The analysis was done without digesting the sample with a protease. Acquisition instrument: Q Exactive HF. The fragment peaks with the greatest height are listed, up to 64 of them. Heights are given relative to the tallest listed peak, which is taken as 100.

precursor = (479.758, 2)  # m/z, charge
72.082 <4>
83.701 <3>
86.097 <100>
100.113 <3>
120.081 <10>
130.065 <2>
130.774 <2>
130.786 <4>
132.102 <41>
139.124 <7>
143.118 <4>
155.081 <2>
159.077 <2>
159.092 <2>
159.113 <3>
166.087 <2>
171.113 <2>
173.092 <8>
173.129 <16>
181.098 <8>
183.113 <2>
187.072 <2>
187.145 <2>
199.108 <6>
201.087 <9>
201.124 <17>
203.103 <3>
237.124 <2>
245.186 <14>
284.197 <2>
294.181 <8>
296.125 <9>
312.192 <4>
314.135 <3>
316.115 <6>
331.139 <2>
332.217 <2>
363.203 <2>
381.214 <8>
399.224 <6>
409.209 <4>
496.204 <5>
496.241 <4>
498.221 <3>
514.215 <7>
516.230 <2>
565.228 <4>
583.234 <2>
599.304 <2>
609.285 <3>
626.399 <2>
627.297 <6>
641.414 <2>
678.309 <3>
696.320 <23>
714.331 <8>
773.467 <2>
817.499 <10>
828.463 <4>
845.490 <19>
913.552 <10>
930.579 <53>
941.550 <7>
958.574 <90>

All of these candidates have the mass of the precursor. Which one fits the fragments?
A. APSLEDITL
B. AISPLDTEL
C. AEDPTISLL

C

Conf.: 99%
Ion assignments: 86.097 [immonium L/I], 132.102 [y1], 696.320 [b7-H2O], 245.186 [y2], 201.087 [b2], 296.125 [int(DPT-H2O)], 173.092 [a2], 294.181 [int(PTI-H2O)], 714.331 [b7], 514.215 [b5], 627.297 [b6], 316.115 [b3], 399.224 [int(PTIS)], 496.204 [b5-H2O], 312.192 [int(PTI)], 314.135 [int(DPT)], 609.285 [b6-H2O], 332.217 [y3], 599.304 [a6]